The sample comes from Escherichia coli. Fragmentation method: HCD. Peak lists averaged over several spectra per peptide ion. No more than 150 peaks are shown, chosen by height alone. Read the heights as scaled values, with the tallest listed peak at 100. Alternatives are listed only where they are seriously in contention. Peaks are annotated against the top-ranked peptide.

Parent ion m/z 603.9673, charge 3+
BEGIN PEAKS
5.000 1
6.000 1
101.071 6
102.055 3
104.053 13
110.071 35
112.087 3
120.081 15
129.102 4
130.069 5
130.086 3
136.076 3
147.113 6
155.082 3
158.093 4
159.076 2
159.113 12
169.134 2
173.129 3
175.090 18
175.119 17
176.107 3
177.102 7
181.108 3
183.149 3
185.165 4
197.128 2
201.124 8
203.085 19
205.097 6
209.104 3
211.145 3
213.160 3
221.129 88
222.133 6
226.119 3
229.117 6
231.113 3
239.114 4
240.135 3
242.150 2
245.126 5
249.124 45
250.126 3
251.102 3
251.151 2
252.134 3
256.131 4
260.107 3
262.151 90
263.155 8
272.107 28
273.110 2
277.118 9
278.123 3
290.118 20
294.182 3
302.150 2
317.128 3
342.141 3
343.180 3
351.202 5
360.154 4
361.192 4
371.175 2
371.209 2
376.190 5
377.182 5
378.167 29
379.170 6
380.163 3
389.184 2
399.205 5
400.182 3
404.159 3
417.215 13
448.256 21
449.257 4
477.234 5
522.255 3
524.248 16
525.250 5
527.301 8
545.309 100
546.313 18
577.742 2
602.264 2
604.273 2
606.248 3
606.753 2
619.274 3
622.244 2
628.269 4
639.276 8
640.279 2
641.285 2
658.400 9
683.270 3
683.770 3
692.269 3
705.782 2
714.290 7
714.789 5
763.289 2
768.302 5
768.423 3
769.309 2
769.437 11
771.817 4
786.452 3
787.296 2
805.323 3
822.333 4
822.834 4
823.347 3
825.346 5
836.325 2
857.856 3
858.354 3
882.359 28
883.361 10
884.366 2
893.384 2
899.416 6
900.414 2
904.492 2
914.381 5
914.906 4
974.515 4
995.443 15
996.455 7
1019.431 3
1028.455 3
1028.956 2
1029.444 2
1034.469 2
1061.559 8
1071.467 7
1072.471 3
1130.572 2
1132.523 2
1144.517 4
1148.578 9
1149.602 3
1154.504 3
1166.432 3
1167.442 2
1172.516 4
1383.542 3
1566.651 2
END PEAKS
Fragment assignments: y1 +K (147.113), y2 +F (294.182), y3 +G (351.202), y3^2 (176.107), y4 +P (448.256), y5 +P (545.309), y6 +L (658.400), y7 +Q (786.452), y9 +GM (974.515), y11 +SS (1148.578), y1-H2O (129.102), y1-NH3 (130.086), y11-H2O (1130.572), b2-H2O (240.135), a1 (102.055), a3 (377.182), internal PPG (252.134), internal PGF (302.150), internal GMQ (317.128), internal PPGF (399.205), internal SGMQ (404.159), Imm-Q (101.071), Imm-M (104.053), Imm-F (120.081), y4 M+1 (449.257), y5 M+1 (546.313)
Potential peptides:
- EKM(+15.99)ASVSSGMQLPPGFK | confident, 99%
Modifications: oxidation on M3
Chemical formula: C78H128N20O25S2
Calculated mass: 1808.8801 Da
Source protein: Nucleoid-associated protein YbaB (ybaB, P0A8B5)
Order not shown by the fragments: E1-V6, G9-M10